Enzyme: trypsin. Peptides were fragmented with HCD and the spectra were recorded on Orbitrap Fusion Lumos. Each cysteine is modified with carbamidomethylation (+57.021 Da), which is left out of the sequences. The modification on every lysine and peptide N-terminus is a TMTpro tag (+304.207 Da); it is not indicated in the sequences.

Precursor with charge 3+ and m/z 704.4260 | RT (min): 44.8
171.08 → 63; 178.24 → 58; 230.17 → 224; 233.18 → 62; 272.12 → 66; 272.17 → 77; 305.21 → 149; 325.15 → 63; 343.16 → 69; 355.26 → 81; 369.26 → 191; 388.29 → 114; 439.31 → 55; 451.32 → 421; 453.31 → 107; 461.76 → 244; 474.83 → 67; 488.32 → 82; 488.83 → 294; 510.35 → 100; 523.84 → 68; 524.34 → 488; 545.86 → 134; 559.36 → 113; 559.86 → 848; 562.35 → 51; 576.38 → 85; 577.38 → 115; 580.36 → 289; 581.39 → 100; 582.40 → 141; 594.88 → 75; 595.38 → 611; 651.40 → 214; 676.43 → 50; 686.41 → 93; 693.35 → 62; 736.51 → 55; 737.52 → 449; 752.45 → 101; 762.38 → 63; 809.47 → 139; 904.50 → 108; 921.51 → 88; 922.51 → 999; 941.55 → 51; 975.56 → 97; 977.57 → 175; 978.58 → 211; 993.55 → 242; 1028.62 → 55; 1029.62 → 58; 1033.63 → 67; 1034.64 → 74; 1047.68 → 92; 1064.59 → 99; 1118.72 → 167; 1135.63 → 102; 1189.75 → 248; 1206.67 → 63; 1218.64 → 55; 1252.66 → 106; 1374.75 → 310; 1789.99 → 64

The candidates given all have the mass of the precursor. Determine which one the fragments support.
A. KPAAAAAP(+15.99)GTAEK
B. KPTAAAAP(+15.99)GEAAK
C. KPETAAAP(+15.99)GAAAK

A - KPAAAAAP(+15.99)GTAEK. Series b and y, matched ions: 22 for A, 4 for B and 4 for C.

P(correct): 90%
Fragment matches:
171.08	internal P(+15.99)G
272.12	internal P(+15.99)GT
305.21	tag ion
343.16	internal AP(+15.99)GT
369.26	b1++
451.32	y1
453.31	b3++
461.76	y6++
488.83	b4++
524.34	b5++
559.86	b6++
562.35	y2-H2O
580.36	y2
595.38	b7++
651.40	y3
737.52	b1
752.45	y4
809.47	y5
904.50	y6-H2O
922.51	y6
993.55	y7
1047.68	b5
1064.59	y8
1118.72	b6
1135.63	y9
1189.75	b7
1206.67	y10
1374.75	y12